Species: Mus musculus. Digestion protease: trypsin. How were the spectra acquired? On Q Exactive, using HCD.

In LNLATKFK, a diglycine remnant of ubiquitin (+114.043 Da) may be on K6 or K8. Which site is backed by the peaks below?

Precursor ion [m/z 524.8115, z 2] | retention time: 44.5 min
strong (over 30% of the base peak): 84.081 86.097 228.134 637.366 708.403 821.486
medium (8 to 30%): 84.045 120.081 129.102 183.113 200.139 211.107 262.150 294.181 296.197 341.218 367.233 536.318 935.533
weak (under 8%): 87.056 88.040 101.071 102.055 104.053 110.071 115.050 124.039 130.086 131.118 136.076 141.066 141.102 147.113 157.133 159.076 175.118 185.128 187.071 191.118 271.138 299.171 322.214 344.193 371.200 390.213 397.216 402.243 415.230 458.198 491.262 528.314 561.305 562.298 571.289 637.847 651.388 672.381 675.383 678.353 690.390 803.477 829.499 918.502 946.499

Checked against y(1) at 147.113 and y(2) at 294.181: K6 fits, no fit for K8. The location is K6: LNLATK[GG]FK.

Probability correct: 99%
Identified fragments:
m/z 84.081: K-NH3 immonium
m/z 86.097: L/I immonium
m/z 87.056: N immonium
m/z 120.081: F immonium
m/z 129.102: y(1)-H2O
m/z 130.086: y(1)-NH3
m/z 147.113: y(1)
m/z 157.133: int(LA-CO)
m/z 185.128: int(LA)
m/z 200.139: a(2)
m/z 211.107: b(2)-NH3
m/z 228.134: b(2)
m/z 294.181: y(2)
m/z 299.171: int(NLA)
m/z 341.218: b(3)
m/z 344.193: int(TK[GG])
m/z 390.213: int(K[GG]F)
m/z 397.216: int(ATK[GG]-H2O)
m/z 402.243: y(6)-H2O^2
m/z 415.230: int(ATK[GG])
m/z 491.262: int(TK[GG]F)
m/z 528.314: int(LATK[GG])
m/z 536.318: y(3)
m/z 562.298: int(ATK[GG]F)
m/z 637.366: y(4)
m/z 690.390: y(5)-H2O
m/z 708.403: y(5)
m/z 803.477: y(6)-H2O
m/z 821.486: y(6)
m/z 918.502: y(7)-NH3
m/z 935.533: y(7)